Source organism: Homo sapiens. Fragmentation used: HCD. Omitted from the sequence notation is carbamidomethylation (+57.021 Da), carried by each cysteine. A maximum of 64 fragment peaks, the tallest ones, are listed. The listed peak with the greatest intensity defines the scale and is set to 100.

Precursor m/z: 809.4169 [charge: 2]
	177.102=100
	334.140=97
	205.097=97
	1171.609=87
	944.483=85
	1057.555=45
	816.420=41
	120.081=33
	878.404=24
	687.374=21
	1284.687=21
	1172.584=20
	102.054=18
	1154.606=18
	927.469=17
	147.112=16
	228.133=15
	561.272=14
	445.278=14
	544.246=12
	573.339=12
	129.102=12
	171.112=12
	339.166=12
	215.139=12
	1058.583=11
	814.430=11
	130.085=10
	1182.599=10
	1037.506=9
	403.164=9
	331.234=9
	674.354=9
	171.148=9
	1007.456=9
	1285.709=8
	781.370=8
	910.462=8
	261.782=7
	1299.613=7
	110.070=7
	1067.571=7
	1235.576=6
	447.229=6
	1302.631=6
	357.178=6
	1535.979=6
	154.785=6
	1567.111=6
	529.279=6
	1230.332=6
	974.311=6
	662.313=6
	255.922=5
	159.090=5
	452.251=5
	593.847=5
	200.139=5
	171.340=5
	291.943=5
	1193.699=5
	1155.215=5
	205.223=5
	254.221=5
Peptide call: GFEINLQENQNALK [99%]
Modified residues: none
Formula: C70H112N20O24
Theoretical neutral mass: 1616.8158 Da
Precursor error: +2.1 ppm
Backbone bonds with an ion: 11 of 13
Species: Homo sapiens
Measured neutral mass: 1616.819 Da
Peaks accounted for:
- 177.102: a2
- 334.140: b3
- 205.097: b2
- 1171.609: y10
- 944.483: y8
- 1057.555: y9
- 816.420: y7
- 120.081: imm(F)
- 687.374: y6
- 1284.687: y11
- 102.054: imm(E)
- 927.469: y8-17
- 147.112: y1
- 228.133: int(IN)
- 561.272: b5
- 445.278: y4
- 544.246: b5-17
- 573.339: y5
- 129.102: y1-18
- 339.166: int(EIN-18)
- 130.085: y1-17
- 331.234: y3
- 674.354: b6
- 447.229: b4
- 357.178: int(EIN)
- 529.279: y9(2+)
- 200.139: int(IN-28)